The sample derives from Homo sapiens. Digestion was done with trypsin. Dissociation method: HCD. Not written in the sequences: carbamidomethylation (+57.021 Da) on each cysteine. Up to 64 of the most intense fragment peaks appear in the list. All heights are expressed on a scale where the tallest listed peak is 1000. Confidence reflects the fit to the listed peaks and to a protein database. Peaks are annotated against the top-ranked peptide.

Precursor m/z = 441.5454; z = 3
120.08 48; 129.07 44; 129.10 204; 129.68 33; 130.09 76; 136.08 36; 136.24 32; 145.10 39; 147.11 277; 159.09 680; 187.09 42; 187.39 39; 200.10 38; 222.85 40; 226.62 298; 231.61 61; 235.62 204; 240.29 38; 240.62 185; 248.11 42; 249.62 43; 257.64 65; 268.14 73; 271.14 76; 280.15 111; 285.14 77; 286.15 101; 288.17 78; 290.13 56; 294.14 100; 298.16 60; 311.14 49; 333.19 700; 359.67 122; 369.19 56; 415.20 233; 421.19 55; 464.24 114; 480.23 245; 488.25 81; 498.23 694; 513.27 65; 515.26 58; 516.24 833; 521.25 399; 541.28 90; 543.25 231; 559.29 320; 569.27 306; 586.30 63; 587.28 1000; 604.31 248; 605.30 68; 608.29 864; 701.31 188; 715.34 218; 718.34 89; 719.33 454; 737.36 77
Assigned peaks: 147.11 = y1 | 333.19 = y2 | 464.24 = y3 | 521.25 = y4 | 608.29 = y5 | 286.15 = b2 | 415.20 = b3 | 516.24 = b4 | 587.28 = b5 | 294.14 = b5 2+ | 715.34 = b6 | 129.10 = y1-H2O | 130.09 = y1-NH3 | 718.34 = y6-H2O | 719.33 = y6-NH3 | 359.67 = y6-H2O 2+ | 268.14 = b2-H2O | 498.23 = b4-H2O | 249.62 = b4-H2O 2+ | 569.27 = b5-H2O | 285.14 = b5-H2O 2+ | 421.19 = b8-H2O 2+ | 488.25 = a4 | 559.29 = a5 | 200.10 = int. AQ | 159.09 = immonium W
Best candidate: ERETAQSGMWK, 99%
Modified residues: none
Formula: C55H87N17O19S
Calculated monoisotopic mass: 1321.6085 Da
Bond coverage: 9 of 10
Protein: Aspartate beta-hydroxylase domain-containing protein 1 (ASPHD1, Q5U4P2)
Location: 17-27
Species: Homo sapiens
Precursor neutral mass: 1321.614 Da